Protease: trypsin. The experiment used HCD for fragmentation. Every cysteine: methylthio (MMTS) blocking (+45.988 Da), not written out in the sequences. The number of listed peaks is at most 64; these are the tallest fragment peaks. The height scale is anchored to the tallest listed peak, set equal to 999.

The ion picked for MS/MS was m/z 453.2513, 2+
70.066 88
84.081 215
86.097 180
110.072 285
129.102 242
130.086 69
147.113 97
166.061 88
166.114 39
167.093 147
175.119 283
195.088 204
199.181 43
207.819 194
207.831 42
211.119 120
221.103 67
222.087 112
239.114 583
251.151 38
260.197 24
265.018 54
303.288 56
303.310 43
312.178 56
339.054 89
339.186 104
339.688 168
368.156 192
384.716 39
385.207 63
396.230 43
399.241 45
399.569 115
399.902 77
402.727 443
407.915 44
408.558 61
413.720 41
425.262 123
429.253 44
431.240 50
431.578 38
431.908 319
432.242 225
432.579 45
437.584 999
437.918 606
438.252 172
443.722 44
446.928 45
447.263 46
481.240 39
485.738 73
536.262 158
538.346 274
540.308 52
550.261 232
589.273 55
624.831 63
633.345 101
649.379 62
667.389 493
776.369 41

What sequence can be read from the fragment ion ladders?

The precursor is at m/z 453.2513, its charge is 2+, and its neutral mass is 904.488 Da.

Start at 19.018 (water plus a proton) and follow the y series from the C-terminus:
y1 175.119: +156.101 = R
y2 312.178: +137.059 = H
y3 425.262: +113.084 = L/I
y4 538.346: +113.084 = L/I
y5 667.389: +129.043 = E
Between the last y ion and the whole peptide (MH+): 238.11 = a gap that fits H + T (order open)

b ions in order from the N-terminus, measured from a proton (1.007):
b2 239.114: +238.107 = a gap that fits H + T (order open)
b3 368.156: +129.042 = E
b4 481.240: +113.084 = L/I
Beyond the last b ion, up to the whole peptide (MH+, less water): 406.24 = a gap, left open

So far the sequence reads {238.107}ELLHR, with masses in place of the unread parts. L is written for L/I.

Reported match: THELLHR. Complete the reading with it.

238.107 = TH (calculated 238.107)
The whole peptide comes to 904.488 Da, against 904.488 measured.

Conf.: 99%
Fragment annotation:
175.12  y1
312.18  y2
425.26  y3
538.35  y4
667.39  y5
402.73  y6(2+)
239.11  b2
368.16  b3
481.24  b4
649.38  y5-H2O
221.10  b2-H2O
211.12  a2
86.10  immonium L/I
110.07  immonium H